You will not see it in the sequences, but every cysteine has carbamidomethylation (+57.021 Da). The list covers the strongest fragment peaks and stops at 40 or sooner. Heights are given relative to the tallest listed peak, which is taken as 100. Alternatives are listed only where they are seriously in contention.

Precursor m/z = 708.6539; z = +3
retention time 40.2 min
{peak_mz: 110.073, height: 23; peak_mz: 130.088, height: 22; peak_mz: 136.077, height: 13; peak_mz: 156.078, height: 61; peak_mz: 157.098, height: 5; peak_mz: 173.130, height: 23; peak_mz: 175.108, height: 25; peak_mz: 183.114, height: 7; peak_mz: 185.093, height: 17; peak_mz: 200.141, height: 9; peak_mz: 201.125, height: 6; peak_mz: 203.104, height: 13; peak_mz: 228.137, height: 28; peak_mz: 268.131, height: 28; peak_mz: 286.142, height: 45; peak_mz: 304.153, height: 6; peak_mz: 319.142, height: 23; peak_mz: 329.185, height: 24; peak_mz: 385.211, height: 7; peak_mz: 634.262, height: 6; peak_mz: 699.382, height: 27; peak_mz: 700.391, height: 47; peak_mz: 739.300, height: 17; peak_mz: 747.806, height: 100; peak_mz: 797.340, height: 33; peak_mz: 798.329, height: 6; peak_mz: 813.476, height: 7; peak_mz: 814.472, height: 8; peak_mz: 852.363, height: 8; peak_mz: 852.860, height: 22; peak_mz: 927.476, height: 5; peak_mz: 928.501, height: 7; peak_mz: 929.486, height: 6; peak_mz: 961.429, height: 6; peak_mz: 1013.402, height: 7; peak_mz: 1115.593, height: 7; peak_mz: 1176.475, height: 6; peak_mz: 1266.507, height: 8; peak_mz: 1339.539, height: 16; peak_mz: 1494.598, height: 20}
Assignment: TTTVQVPMMHQMEQYYH
Est. probability: 99%
Modifications: none
Error: +5.8 ppm
Backbone bonds with an ion: 7 of 16
Taxon: Homo sapiens
Neutral mass: 2122.940 Da
Assigned peaks: 110.073 [imm. H] | 136.077 [imm. Y] | 156.078 [y1] | 173.130 [int TV-CO] | 175.108 [a2] | 183.114 [int TV-H2O] | 185.093 [b2-H2O] | 200.141 [int VQ-CO] | 201.125 [int TV] | 203.104 [b2] | 228.137 [int VQ] | 286.142 [b3-H2O] | 304.153 [b3] | 319.142 [y2] | 329.185 [int TVQ] | 385.211 [b4-H2O] | 747.806 [y11²⁺] | 797.340 [y12²⁺] | 852.363 [y13-H2O²⁺] | 852.860 [y13-NH3²⁺] | 961.429 [y15²⁺] | 1266.507 [y9] | 1494.598 [y11]

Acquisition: The sample comes from Homo sapiens. The technique used to fragment the peptides was HCD.